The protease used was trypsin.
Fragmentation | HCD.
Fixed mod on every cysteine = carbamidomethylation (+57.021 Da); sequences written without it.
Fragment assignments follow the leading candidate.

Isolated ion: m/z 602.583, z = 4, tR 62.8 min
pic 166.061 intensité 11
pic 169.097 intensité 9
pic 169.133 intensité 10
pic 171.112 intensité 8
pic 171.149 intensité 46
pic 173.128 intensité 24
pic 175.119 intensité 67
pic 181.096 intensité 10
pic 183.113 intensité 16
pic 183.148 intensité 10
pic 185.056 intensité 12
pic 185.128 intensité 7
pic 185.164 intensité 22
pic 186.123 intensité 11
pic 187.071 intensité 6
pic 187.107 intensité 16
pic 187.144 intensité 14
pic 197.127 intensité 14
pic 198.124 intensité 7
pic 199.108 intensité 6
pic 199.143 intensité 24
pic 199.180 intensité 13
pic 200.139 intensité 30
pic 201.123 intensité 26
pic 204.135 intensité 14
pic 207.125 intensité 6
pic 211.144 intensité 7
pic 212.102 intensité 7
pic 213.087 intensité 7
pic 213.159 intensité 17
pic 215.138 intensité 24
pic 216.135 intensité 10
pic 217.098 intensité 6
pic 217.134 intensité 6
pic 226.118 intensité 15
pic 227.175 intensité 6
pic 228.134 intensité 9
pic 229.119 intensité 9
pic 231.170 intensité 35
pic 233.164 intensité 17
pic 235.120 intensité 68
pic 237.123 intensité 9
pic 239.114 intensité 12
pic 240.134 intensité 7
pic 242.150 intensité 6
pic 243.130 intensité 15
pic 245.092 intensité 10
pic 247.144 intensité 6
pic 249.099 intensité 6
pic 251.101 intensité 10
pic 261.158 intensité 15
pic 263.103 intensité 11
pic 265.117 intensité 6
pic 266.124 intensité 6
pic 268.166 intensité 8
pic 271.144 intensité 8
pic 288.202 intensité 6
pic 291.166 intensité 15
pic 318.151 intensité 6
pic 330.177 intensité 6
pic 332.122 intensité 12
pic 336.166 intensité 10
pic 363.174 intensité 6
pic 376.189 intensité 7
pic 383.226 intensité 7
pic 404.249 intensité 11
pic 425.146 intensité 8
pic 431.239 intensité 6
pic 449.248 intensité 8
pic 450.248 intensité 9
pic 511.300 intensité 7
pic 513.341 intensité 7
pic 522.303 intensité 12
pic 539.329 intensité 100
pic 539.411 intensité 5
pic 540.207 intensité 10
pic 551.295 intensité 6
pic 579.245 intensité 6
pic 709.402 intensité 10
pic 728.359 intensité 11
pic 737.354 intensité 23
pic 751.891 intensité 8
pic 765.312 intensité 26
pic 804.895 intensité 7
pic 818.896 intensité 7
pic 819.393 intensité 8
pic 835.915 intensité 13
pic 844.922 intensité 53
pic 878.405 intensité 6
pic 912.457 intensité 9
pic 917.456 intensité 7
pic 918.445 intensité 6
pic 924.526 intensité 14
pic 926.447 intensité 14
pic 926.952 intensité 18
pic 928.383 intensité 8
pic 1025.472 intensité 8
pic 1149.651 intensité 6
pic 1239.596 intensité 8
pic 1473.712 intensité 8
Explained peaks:
b2-H2O 198.124
b2-NH3 199.108
y2-H2O 213.159
b2 216.135
y2 231.170
b4 450.248
b9++ 511.300
b5 551.295
b13++ 751.891
b15-H2O++ 835.915
b15++ 844.922
b16-H2O++ 917.456
b8 924.526
b16++ 926.447
b16++ iso1 926.952
b10 1149.651
Interpretation: SKPHTIFLPQHTDADYILVVL, probability 0.90
Modified residues: none; Formula: C113H175N27O31; Matched intensity: 17%; Bonds covered: 10 of 20; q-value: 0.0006; Measured neutral mass: 2406.303 Da; Specificity: one end was not made by the enzyme; Order not shown by the fragments: S1-K2, P3-H4, I6-L8, H11-D13, A14-D15, I17-V19, V20-L21